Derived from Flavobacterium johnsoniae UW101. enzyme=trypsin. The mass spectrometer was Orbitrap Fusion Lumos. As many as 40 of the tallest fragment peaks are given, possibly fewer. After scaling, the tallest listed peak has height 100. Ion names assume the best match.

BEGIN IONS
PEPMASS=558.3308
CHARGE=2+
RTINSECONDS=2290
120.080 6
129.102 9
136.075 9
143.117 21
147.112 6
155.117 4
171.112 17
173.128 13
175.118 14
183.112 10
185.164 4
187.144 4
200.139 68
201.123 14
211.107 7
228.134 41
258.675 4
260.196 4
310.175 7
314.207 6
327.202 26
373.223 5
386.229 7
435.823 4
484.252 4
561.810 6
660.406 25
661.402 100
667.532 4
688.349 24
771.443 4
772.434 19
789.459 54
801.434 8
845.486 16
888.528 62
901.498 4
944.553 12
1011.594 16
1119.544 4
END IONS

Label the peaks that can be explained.
175.118: y1, 661.402: y5, 789.459: y6, 888.528: y7, 228.134: b2, 327.202: b3, 772.434: y6-NH3, 211.107: b2-NH3, 310.175: b3-NH3, 200.139: a2, 136.075: imm. Y

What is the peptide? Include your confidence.
NLVQPYILR [99%]